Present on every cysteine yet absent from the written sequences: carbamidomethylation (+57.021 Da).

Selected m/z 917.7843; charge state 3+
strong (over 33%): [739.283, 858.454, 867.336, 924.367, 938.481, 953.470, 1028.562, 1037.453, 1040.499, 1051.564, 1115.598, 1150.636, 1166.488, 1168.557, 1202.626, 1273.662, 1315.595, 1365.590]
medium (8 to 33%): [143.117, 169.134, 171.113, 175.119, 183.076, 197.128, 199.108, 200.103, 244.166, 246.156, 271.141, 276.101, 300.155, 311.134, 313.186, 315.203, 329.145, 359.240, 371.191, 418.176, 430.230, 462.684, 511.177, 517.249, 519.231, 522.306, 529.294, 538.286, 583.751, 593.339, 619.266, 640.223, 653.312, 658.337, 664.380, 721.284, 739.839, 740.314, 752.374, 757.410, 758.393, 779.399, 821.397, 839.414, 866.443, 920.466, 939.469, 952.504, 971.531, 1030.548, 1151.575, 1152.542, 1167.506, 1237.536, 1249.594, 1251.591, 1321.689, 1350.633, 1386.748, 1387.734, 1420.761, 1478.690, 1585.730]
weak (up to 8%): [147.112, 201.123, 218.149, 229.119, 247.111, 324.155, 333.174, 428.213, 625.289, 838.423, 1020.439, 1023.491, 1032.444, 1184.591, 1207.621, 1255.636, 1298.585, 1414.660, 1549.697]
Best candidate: N[Deamidated]HEEEVQGLEAQIASSGLTVEVDAPK, 95%
Calculated monoisotopic mass: 2750.3246 Da | Matched intensity: 52% | Bonds covered: 22 of 25 | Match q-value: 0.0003 | Protein: Keratin, type I cytoskeletal 18 (Krt18, Q5BJY9) | Neutral mass: 2750.331 Da | Order not shown by the fragments: N1-E4
Matched peaks:
- y13, 1273.66
- y12, 1202.63
- y10, 1028.56
- y8, 858.45
- b9, 1037.45
- b12, 1365.59
- b8, 924.37
- b7, 867.34
- b6, 739.28
- y11, 1115.60
- b10, 1166.49
- y2, 244.17
- y6, 658.34
- b11, 1237.54
- int(AQ), 200.10
- y7, 757.41
- y9, 971.53
- y14, 1386.75
- y4, 430.23
- y3, 315.20
- int(GLE), 300.16
- b5, 640.22
- b10²⁺, 583.75
- int(EAQ), 329.15
- int(GL), 171.11
- y5, 529.29
- int(EAQ-H2O), 311.13
- b9²⁺, 519.23
- b13²⁺, 739.84
- b11²⁺, 619.27
- int(GL-CO), 143.12
- int(GLEA), 371.19
- int(AQI), 313.19
- b22-H2O²⁺, 1152.54
- b4, 511.18
- b13, 1478.69
- b8²⁺, 462.68
- b6-H2O, 721.28
- int(TV), 201.12
- y1, 147.11
- y13-H2O, 1255.64
- b14, 1549.70
- b9-NH3, 1020.44
- int(EV), 229.12
- int(QGLE), 428.21

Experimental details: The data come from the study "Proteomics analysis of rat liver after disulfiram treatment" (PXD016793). The sample was obtained from Rattus norvegicus. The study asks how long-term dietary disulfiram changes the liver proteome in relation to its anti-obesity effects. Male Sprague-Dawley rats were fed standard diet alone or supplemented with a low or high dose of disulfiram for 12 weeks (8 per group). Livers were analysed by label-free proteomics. Recorded for this sample: strain: Sprague-Dawley; material: liver; treatment: none (standard diet alone); dose: 0 mg/kg body weight; medium: standard diet; time: 12 weeks. The proteins had been digested by trypsin. Acquisition: HCD on Q Exactive.